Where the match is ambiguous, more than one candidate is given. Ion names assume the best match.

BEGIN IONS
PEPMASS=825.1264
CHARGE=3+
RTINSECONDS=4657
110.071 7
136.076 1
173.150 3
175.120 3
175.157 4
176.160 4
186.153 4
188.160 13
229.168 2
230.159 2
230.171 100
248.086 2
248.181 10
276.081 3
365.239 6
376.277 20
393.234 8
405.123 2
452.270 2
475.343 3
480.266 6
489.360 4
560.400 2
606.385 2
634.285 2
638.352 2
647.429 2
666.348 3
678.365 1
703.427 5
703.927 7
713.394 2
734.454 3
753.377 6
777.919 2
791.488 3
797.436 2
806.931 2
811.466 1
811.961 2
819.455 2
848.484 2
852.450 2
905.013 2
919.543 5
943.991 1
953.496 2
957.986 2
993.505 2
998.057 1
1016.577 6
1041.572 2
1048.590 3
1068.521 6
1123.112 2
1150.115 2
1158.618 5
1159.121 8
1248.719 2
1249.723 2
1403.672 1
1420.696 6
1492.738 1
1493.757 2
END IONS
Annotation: y1 376.277, y2 489.360, y3 560.400, y4 647.429, y5 734.454, y6 791.488, y8 919.543, y9 1048.590, y10²⁺ 703.427, y12²⁺ 811.466, b1 393.234, b2 480.266, b3 666.348, b4 753.377, b5 852.450, b6 953.496, b7 1068.521, b8²⁺ 713.394, b9²⁺ 777.919, a1 365.239, a2 452.270, a3 638.352, p-NH3³⁺ 819.455, Y immonium 136.076, whole tag 230.171, y10²⁺ 13C 703.927, y12²⁺ 13C 811.961
Proposed sequence: [TMT6plex]-YSWSVTDK[TMT6plex]EGAGSSALK[TMT6plex] (99%)
Mods: a TMT 6/10/11-plex tag on the N-terminus, a TMT 6/10/11-plex tag on K8 and a TMT 6/10/11-plex tag on K17 | Chemical formula: C102[13C]12H180N23[15N]3O34 | Theoretical neutral mass: 2472.3469 Da | Bond coverage: 15 of 16 | Protein match: Spermatid perinuclear RNA-binding protein (STRBP, Q96SI9) | Residues: 340-356 | Organism: Homo sapiens | Measured neutral mass: 2472.357 Da

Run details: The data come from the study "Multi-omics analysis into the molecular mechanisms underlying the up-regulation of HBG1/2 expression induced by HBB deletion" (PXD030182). Source organism: Homo sapiens. Sample details: strain: HUDEP2; material: cells; mixed conditions: wild type and HBB knockout. The protease here was trypsin. These are HCD spectra acquired on LTQ Orbitrap.